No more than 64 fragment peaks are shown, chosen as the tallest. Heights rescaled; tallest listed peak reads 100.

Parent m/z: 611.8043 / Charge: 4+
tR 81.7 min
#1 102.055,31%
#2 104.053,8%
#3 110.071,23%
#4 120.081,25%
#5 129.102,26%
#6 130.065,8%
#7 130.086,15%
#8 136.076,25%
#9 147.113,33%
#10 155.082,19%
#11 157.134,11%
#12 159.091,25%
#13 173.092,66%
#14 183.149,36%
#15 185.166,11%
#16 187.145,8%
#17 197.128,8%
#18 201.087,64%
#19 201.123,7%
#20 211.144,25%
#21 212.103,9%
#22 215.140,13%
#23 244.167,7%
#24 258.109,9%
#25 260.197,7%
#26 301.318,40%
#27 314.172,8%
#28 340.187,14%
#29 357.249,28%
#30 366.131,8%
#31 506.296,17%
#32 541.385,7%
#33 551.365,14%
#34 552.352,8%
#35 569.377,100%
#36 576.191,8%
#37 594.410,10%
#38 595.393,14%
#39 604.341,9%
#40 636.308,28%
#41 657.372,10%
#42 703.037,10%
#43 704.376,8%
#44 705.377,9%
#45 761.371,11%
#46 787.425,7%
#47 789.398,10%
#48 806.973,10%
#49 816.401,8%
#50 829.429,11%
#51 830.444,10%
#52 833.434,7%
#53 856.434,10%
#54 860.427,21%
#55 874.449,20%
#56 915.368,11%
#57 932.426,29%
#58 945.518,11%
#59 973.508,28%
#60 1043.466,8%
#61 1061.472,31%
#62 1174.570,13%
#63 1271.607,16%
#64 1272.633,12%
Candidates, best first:
1) AELASCRLETVPLECGDYHPLK (confident)
Modified residues: none
Elemental formula: C106H170N28O34S2
Protein: VPS35 endosomal protein-sorting factor-like (Vps35l, Q8BWQ6)
Neutral mass: 2443.188 Da
Peak assignments:
E immonium: 102.055
H immonium: 110.071
y1-18: 129.102
y1-17: 130.086
Y immonium: 136.076
y1: 147.113
a2: 173.092
b2: 201.087
y2: 260.197
b3: 314.172
int. PLE: 340.187
y3: 357.249
y11^2: 636.308
y5: 657.372
y7: 829.429
y8: 932.426
y9-18: 1043.466
y9: 1061.472
y11: 1271.607

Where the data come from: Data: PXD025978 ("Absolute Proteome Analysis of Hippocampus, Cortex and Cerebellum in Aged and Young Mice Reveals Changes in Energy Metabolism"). Sample organism: Mus musculus. Sample conditions: strain: C57BL/10J; extract: SDS lysate, MED FASP LysC and trypsin digest. Proteins were proteolysed with trypsin. Fragmentation by HCD; spectra measured on Q Exactive HF.